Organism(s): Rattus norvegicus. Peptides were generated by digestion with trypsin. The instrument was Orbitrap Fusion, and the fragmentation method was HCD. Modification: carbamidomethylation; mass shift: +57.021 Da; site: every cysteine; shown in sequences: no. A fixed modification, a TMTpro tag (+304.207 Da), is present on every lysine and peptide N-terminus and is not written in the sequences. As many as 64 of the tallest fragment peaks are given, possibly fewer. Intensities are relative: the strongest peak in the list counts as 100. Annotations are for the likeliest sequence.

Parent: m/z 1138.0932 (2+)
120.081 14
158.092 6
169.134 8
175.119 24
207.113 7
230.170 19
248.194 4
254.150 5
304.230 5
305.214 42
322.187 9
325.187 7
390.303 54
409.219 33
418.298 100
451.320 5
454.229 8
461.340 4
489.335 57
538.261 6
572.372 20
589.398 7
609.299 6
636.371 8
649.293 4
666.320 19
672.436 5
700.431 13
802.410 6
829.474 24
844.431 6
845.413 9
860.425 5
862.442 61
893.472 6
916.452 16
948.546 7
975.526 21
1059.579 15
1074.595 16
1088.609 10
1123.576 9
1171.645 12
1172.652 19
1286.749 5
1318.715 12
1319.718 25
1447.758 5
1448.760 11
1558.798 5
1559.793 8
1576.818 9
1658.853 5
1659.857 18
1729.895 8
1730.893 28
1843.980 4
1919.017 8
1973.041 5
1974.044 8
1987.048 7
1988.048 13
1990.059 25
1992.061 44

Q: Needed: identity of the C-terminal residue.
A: That is arginine (R).

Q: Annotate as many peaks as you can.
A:
mz,ion
175.12,y1
322.19,y2
409.22,y3
538.26,y4
609.30,y5
666.32,y6
862.44,y8
975.53,y9
1088.61,y10
418.30,b1
489.34,b2
636.37,b3
893.47,b5
158.09,y1-17
649.29,y6-17
844.43,y8-18
845.41,y8-17
1171.65,y11-64
1318.72,y12-64
1447.76,y13-64
572.37,b3-64
700.43,b4-64
829.47,b5-64
1123.58,b7-64
390.30,a1
461.34,a2
254.15,int. PVG
325.19,int. PVGA
454.23,int. PVGAE
120.08,immonium F
305.21,intact tag

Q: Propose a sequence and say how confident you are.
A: LAM(ox)QEFM(ox)ILPVGAESFR
Confidence: 0.99
Other contenders: none

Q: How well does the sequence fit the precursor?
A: The calculated m/z comes out at 1138.0929, for an error of +0.2 ppm.